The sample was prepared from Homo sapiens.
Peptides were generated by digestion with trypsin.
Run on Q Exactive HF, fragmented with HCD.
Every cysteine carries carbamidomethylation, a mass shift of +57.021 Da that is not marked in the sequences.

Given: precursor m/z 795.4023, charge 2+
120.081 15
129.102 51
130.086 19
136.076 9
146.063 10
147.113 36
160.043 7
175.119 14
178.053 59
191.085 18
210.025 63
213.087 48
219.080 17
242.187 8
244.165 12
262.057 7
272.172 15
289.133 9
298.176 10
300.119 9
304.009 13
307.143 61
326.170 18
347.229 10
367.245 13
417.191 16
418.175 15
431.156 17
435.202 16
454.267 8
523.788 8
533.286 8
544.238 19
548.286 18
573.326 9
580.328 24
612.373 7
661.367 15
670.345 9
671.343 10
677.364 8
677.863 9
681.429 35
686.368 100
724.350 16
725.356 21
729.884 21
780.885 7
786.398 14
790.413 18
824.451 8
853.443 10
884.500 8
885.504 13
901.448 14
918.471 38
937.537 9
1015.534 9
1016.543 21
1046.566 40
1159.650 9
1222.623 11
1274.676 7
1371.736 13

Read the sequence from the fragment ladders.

Precursor m/z 795.4023 at 2+ works out to 1588.790 Da neutral mass.

From the C-terminus, the y series, with water plus one proton (19.018) as its origin:
y1 147.113: +128.095 = K
y2 307.143: +160.030 = C(+57.02)
y3 435.202: +128.059 = Q
y4 548.286: +113.084 = L/I
y5 661.367: +113.081 = L/I
y6 790.413: +129.046 = E
y7 918.471: +128.058 = Q
y8 1046.566: +128.095 = K
y9 1159.650: +113.084 = L/I
y10 1274.676: +115.026 = D
y11 1371.736: +97.060 = P
Subtracting the last y ion from MH+: 218.06 = a gap that may be A + M(+15.99), or M + S (this step gives no order)

b-ion series, N-terminus onward, starting at 1.007 (a proton):
b2 219.080: +218.073 = a gap that may be A + M(+15.99), or M + S (this step gives no order)
b4 431.156: +212.076 = a gap that may be D + P (this step gives no order)
b5 544.238: +113.082 = L/I

Together the steps give [gap 218.073]PDLKQELLQCK, with each open stretch written as its mass. L = Leu or Ile.

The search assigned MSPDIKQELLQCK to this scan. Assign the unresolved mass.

- MS: calculated 218.073, observed 218.073
Its calculated mass is 1588.795 Da, and the precursor gives 1588.790.

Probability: 99%
Peak labels: 686.368 y11 2+, 307.143 y2, 129.102 y1-H2O, 213.087 PD internal, 1046.566 y8, 918.471 y7, 147.113 y1, 580.328 y9 2+, 729.884 y12 2+, 544.238 b5, 130.086 y1-NH3, 548.286 y4, 326.170 PDI internal, 191.085 a2, 790.413 y6, 219.080 b2, 431.156 b4, 417.191 y3-H2O, 435.202 y3, 418.175 y3-NH3, 661.367 y5, 786.398 p-H2O 2+, 901.448 y7-NH3, 1371.736 y11, 677.863 y11-H2O 2+ iso1, 1159.650 y9, 300.119 SPD internal, 289.133 y2-H2O, 677.364 y11-H2O 2+, 454.267 PDIK internal, 242.187 IK internal, 523.788 y8 2+, 1274.676 y10